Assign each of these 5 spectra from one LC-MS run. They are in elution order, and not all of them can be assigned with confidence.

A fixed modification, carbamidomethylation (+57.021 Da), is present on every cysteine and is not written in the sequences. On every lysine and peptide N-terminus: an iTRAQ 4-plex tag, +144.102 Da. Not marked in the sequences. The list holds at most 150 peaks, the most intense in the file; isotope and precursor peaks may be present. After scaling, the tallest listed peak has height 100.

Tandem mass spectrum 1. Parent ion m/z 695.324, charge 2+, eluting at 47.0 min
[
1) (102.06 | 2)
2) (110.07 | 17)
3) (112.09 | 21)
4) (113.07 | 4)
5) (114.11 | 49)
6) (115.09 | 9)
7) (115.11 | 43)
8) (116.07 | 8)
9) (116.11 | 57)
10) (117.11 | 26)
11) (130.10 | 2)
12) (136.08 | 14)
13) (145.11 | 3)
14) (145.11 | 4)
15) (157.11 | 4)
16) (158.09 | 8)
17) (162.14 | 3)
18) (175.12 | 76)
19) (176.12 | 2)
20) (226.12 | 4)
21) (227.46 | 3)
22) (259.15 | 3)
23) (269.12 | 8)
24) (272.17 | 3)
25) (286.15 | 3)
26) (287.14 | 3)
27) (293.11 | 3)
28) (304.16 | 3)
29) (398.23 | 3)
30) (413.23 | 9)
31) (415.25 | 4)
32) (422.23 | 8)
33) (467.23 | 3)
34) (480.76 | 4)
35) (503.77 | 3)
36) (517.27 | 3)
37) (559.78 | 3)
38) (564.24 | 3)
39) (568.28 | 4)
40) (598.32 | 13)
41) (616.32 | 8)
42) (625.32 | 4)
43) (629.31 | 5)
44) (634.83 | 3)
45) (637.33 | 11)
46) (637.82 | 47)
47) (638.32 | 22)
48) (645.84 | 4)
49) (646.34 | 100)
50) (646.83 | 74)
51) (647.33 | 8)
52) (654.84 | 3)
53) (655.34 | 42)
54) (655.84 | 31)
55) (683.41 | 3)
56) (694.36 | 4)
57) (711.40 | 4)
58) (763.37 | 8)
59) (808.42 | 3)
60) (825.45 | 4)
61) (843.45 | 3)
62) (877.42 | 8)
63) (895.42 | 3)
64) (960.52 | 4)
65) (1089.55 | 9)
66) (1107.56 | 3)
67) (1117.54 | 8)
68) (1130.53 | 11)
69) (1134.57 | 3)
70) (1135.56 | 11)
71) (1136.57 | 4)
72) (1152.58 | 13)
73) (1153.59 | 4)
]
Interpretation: NRNS(ph)INYER [confident, 98%]
Theoretical neutral mass: 1388.6320 Da; From protein: Bone morphogenetic protein receptor type-2 (Bmpr2, O35607); Order not shown by the fragments: N3-N6
Matched peaks:
| m/z | ion |
|---|---|
| 102.06 | imm(E) |
| 112.09 | imm(R-NH3) |
| 114.11 | reporter |
| 115.11 | reporter |
| 116.11 | reporter |
| 117.11 | reporter |
| 136.08 | imm(Y) |
| 145.11 | whole tag |
| 157.11 | y1-H2O |
| 158.09 | y1-NH3 |
| 175.12 | y1 |
| 176.12 | y1 iso1 |
| 259.15 | b1 |
| 286.15 | y2-H2O |
| 287.14 | y2-NH3 |
| 293.11 | YE internal |
| 304.16 | y2 |
| 398.23 | b2-NH3 |
| 413.23 | b6-H3PO4^2 |
| 415.25 | b2 |
| 467.23 | y3 |
| 564.24 | y4-NH3 |
| 598.32 | b4-H3PO4 |
| 646.34 | precursor-H3PO4^2 |
| 646.83 | precursor-H3PO4^2 iso1 |
| 711.40 | b5-H3PO4 |
| 763.37 | y6-H3PO4 |
| 825.45 | b6-H3PO4 |
| 877.42 | y7-H3PO4 |
| 1117.54 | b8-H3PO4 |

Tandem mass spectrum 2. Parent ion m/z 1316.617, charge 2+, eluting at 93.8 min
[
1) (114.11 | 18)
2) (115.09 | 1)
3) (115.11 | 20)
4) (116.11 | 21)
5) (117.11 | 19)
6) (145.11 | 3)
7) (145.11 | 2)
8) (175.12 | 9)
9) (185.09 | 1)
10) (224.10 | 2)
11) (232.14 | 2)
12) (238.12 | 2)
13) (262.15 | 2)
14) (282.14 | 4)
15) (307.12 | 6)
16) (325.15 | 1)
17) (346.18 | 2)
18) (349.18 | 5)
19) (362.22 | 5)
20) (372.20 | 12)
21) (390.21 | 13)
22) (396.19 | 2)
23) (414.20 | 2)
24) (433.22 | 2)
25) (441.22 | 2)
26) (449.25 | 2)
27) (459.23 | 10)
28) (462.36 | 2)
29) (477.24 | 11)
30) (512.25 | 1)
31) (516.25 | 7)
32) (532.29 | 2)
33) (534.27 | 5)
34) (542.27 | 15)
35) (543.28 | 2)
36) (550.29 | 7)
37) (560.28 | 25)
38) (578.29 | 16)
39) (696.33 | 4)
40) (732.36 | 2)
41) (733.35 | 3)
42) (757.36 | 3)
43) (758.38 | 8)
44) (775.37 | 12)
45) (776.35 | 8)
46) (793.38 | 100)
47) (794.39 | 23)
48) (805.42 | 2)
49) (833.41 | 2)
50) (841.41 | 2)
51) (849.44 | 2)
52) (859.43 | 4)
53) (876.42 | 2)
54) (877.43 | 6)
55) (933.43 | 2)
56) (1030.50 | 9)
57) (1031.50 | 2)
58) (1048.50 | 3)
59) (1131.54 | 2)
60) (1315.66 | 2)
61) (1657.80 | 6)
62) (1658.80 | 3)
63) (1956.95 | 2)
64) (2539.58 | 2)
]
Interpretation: SGTSTPTTPGSTAITPGT(ph)PPSYSSR [likely, 75%] or SGTSTPTTPGSTAIT(ph)PGTPPSYSSR [unlikely, 20%]
From protein: Microtubule-associated protein 2 (Map2, P20357)
Matched peaks (best match):
| m/z | ion |
|---|---|
| 114.11 | reporter |
| 115.11 | reporter |
| 116.11 | reporter |
| 117.11 | reporter |
| 145.11 | whole tag |
| 175.12 | y1 |
| 185.09 | PS internal |
| 232.14 | b1 |
| 262.15 | y2 |
| 282.14 | PPS internal |
| 349.18 | y3 |
| 362.22 | a3 |
| 372.20 | b3-H2O |
| 390.21 | b3 |
| 414.20 | PGSTA internal |
| 449.25 | a4 |
| 459.23 | b4-H2O |
| 477.24 | b4 |
| 512.25 | y4 |
| 550.29 | a5 |
| 560.28 | b5-H2O |
| 578.29 | b5 |
| 696.33 | y6 |
| 758.38 | b7-H2O |
| 775.37 | y7-H2O |
| 776.35 | y7-NH3 |
| 793.38 | y7 |
| 794.39 | y7 iso1 |
| 849.44 | a8 |
| 859.43 | b8-H2O |
| 876.42 | y8-H3PO4 |
| 877.43 | b8 |
| 1030.50 | y10-H3PO4 |
| 1031.50 | y10-H3PO4 iso1 |
| 1131.54 | y11-H3PO4 |
| 1956.95 | y20-H3PO4 |

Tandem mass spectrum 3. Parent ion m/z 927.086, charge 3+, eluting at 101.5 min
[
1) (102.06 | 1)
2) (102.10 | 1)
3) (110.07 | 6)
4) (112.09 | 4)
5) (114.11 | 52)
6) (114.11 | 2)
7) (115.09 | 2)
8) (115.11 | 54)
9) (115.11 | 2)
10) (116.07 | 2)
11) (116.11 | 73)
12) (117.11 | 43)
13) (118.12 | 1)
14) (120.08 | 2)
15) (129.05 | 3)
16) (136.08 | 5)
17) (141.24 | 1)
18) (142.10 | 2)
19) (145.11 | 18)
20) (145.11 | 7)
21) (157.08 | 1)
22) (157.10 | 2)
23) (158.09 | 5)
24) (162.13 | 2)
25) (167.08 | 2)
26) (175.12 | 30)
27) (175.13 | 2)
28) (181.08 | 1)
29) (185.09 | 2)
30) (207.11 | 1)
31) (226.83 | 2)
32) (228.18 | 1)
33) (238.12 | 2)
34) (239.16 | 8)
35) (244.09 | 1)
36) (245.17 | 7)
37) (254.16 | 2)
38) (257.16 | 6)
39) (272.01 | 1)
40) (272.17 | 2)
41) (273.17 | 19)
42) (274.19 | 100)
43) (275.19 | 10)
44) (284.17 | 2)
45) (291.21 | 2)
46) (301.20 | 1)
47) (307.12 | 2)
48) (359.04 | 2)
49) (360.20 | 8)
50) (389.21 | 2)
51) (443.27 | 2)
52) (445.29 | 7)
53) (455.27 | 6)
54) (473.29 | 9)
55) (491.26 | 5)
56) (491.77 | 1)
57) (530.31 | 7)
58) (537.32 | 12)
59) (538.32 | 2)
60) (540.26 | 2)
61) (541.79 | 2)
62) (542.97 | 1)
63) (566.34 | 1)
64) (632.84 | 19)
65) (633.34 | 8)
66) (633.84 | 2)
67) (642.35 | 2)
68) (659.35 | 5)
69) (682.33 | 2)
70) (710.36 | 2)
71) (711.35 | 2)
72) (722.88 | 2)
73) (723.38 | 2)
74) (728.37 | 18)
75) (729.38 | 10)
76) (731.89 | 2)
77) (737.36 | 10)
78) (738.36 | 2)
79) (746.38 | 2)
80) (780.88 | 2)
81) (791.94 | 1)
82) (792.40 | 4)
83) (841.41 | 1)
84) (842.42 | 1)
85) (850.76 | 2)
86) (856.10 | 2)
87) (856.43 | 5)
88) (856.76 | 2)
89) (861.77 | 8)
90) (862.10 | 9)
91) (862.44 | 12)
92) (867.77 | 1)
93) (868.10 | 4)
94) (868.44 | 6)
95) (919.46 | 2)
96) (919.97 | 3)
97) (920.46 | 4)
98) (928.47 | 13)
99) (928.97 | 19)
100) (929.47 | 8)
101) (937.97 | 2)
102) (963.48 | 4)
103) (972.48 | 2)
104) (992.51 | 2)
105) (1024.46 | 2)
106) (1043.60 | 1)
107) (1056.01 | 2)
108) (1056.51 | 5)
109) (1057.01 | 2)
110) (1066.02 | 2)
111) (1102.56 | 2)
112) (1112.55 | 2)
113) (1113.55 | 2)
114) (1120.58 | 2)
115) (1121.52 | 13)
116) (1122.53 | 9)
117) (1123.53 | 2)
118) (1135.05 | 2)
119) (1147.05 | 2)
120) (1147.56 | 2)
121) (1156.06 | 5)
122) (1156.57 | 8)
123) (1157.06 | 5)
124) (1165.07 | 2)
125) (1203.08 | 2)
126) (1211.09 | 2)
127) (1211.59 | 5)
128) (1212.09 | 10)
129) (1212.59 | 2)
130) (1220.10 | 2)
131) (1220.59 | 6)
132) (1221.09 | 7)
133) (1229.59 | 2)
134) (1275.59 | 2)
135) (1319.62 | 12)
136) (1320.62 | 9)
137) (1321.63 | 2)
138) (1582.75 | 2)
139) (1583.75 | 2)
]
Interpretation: QSLGES(ph)PRTLS(ph)PTPSAEGYQDVR [probable, 90%] or QSLGESPRT(ph)LS(ph)PTPSAEGYQDVR [unlikely, 5%]
Theoretical neutral mass: 2778.2385 Da; From protein: Actin-binding LIM protein 1 (Ablim1, Q8K4G5); Order not shown by the fragments: S6-R8, T9-S11, P12-T13, S15-E17, G18-Q20
Matched peaks (best match):
| m/z | ion |
|---|---|
| 102.06 | imm(E) |
| 112.09 | imm(R-NH3) |
| 114.11 | reporter |
| 114.11 | reporter |
| 115.11 | reporter |
| 115.11 | reporter |
| 116.11 | reporter |
| 117.11 | reporter |
| 118.12 | reporter iso1 |
| 136.08 | imm(Y) |
| 145.11 | whole tag |
| 157.10 | PS-CO internal |
| 158.09 | y1-NH3 |
| 167.08 | PS-H2O internal |
| 175.12 | y1 |
| 185.09 | PS internal |
| 244.09 | QD internal |
| 245.17 | a1 |
| 254.16 | PR internal |
| 257.16 | y2-NH3 |
| 273.17 | b1 |
| 274.19 | y2 |
| 275.19 | y2 iso1 |
| 360.20 | b2 |
| 389.21 | y3 |
| 445.29 | a3 |
| 455.27 | b3-H2O |
| 473.29 | b3 |
| 491.26 | b8-H3PO4^2 |
| 491.77 | b8-H3PO4^2 iso1 |
| 530.31 | b4 |
| 540.26 | b8^2 |
| 541.79 | b9-H3PO4^2 |
| 659.35 | b5 |
| 728.37 | b6-H3PO4 |
| 729.38 | b6-H3PO4 iso1 |
| 737.36 | y6 |
| 738.36 | y6 iso1 |
| 780.88 | b13-H3PO4^2 |
| 1024.46 | y9 |
| 1121.52 | y10 |
| 1147.05 | b20-H3PO4^2 |
| 1319.62 | y12 |
| 1320.62 | y12 iso1 |
| 1321.63 | y12 iso2 |

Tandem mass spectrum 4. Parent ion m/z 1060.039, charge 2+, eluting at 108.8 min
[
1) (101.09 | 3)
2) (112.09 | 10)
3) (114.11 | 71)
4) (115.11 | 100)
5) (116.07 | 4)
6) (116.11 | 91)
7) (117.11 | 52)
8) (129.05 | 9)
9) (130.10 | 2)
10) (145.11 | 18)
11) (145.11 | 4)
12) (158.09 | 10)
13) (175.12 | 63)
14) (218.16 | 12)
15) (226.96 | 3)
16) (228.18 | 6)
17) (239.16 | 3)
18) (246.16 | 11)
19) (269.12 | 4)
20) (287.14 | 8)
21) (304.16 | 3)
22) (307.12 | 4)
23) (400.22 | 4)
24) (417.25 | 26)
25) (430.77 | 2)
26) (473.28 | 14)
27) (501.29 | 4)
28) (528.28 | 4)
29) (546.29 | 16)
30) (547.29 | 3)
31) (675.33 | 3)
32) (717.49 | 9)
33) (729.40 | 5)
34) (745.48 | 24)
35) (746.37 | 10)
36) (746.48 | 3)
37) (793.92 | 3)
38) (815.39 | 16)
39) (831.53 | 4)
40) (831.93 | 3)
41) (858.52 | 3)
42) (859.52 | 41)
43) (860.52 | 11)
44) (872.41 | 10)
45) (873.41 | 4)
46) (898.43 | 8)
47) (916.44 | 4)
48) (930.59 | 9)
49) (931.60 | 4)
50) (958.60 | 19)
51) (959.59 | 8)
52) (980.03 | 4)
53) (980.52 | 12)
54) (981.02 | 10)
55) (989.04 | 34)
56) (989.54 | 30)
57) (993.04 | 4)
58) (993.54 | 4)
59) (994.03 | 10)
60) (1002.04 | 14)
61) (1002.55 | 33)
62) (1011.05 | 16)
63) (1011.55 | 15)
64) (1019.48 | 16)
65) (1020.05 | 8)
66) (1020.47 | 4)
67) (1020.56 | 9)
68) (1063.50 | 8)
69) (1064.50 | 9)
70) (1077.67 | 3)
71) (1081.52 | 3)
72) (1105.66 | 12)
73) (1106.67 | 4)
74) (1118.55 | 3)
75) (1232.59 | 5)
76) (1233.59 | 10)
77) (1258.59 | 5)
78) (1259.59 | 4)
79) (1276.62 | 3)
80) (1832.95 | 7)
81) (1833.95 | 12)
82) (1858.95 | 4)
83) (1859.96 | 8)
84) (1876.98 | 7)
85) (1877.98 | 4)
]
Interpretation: TLNKNVFTS(ph)AEELER [confident, 98%]
Theoretical neutral mass: 2118.0602 Da; From protein: Protein eva-1 homolog A (Eva1a, Q91WM6); Order not shown by the fragments: L2-N3, T8-S9
Matched peaks:
| m/z | ion |
|---|---|
| 112.09 | imm(R-NH3) |
| 114.11 | reporter |
| 115.11 | reporter |
| 116.11 | reporter |
| 117.11 | reporter |
| 145.11 | whole tag |
| 158.09 | y1-NH3 |
| 175.12 | y1 |
| 218.16 | a1 |
| 246.16 | b1 |
| 287.14 | y2-NH3 |
| 304.16 | y2 |
| 400.22 | y3-NH3 |
| 417.25 | y3 |
| 473.28 | b3 |
| 501.29 | NKN internal |
| 528.28 | y4-H2O |
| 546.29 | y4 |
| 547.29 | y4 iso1 |
| 675.33 | y5 |
| 717.49 | a4 |
| 745.48 | b4 |
| 746.37 | y6 |
| 746.48 | b4 iso1 |
| 815.39 | y7-H3PO4 |
| 831.53 | a5 |
| 831.93 | y13-H3PO4^2 |
| 859.52 | b5 |
| 860.52 | b5 iso1 |
| 872.41 | y13-NH3^2 |
| 916.44 | y8-H3PO4 |
| 930.59 | a6 |
| 931.60 | a6 iso1 |
| 958.60 | b6 |
| 959.59 | b6 iso1 |
| 1011.05 | precursor-H3PO4^2 |
| 1011.55 | precursor-H3PO4^2 iso1 |
| 1063.50 | y9-H3PO4 |
| 1064.50 | y9-H3PO4 iso1 |
| 1077.67 | a7 |
| 1105.66 | b7 |
| 1106.67 | b7 iso1 |
| 1276.62 | y11-H3PO4 |

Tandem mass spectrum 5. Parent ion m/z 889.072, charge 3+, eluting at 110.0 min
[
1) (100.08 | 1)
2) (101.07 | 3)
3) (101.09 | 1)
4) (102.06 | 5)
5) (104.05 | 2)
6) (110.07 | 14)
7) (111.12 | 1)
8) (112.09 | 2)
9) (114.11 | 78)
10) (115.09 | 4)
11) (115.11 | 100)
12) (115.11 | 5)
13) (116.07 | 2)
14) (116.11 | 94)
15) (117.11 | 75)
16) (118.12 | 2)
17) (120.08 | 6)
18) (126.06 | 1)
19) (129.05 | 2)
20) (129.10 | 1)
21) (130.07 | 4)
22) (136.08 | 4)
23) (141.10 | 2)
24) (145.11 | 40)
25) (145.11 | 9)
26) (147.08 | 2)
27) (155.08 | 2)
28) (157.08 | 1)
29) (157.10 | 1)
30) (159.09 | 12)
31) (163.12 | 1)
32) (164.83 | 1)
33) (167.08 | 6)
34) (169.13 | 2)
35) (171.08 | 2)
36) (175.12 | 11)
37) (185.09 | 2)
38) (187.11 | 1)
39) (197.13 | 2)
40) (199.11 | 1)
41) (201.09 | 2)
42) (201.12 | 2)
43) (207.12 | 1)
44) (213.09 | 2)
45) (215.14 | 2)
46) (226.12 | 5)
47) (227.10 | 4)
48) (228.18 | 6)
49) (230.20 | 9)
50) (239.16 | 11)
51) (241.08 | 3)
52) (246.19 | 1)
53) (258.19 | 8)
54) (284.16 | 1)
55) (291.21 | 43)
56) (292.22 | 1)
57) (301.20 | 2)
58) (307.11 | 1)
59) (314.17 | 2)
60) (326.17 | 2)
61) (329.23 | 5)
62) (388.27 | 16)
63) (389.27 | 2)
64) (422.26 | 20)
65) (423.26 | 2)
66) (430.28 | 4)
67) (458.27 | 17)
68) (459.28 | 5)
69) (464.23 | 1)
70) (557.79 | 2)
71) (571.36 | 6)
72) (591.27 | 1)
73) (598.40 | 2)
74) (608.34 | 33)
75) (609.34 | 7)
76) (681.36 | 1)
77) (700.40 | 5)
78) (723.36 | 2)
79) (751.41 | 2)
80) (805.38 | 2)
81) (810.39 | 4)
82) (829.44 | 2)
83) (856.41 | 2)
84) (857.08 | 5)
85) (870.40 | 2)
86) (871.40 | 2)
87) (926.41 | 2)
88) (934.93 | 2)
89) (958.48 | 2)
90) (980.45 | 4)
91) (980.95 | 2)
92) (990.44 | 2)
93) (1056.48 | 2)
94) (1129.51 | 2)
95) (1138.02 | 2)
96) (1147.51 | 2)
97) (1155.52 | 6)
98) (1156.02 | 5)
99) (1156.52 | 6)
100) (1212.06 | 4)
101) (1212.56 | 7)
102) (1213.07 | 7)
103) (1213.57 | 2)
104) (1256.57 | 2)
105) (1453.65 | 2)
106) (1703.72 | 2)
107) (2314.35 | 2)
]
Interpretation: IAELEEERS(ph)QGSTSNSDWMK [possible, 45%] or IAELEEERSQGSTS(ph)NSDWMK [unlikely, 20%] or IAELEEERSQGST(ph)SNSDWMK [unlikely, 20%] or IAELEEERSQGS(ph)TSNSDWMK [unlikely, 15%]
From protein: Microtubule-associated protein 1B (Map1b, P14873)
Matched peaks (best match):
| m/z | ion |
|---|---|
| 101.07 | imm(Q) |
| 102.06 | imm(E) |
| 104.05 | imm(M) |
| 112.09 | imm(R-NH3) |
| 114.11 | reporter |
| 115.11 | reporter |
| 115.11 | reporter |
| 116.11 | reporter |
| 117.11 | reporter |
| 118.12 | reporter iso1 |
| 145.11 | whole tag |
| 159.09 | imm(W) |
| 201.09 | AE internal |
| 230.20 | a1 |
| 258.19 | b1 |
| 291.21 | y1 |
| 292.22 | y1 iso1 |
| 314.17 | AEL internal |
| 329.23 | b2 |
| 422.26 | y2 |
| 423.26 | y2 iso1 |
| 430.28 | a3 |
| 458.27 | b3 |
| 459.28 | b3 iso1 |
| 557.79 | b8^2 |
| 571.36 | b4 |
| 591.27 | y9-H2O^2 |
| 608.34 | y3 |
| 609.34 | y3 iso1 |
| 700.40 | b5 |
| 723.36 | y4 |
| 805.38 | y13-H3PO4^2 |
| 810.39 | y5 |
| 829.44 | b6 |
| 856.41 | precursor-H3PO4^3 |
| 958.48 | b7 |
| 980.45 | b17-H3PO4^2 |
| 980.95 | b17-H3PO4^2 iso1 |
| 1155.52 | y19-H3PO4^2 |
| 1156.02 | y19-H3PO4^2 iso1 |
| 1156.52 | y19-H3PO4^2 iso2 |
| 1256.57 | y10 |
| 1453.65 | y12-H3PO4 |

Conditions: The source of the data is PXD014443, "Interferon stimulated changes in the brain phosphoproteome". Species of origin: Mus musculus. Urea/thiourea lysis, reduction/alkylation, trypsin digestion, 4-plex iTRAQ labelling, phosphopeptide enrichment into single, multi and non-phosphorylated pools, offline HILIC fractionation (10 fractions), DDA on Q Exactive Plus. Sample conditions: material: primary astrocytes; extract: singly phosphorylated peptides; fraction: 2. Digestion of the proteins employed trypsin.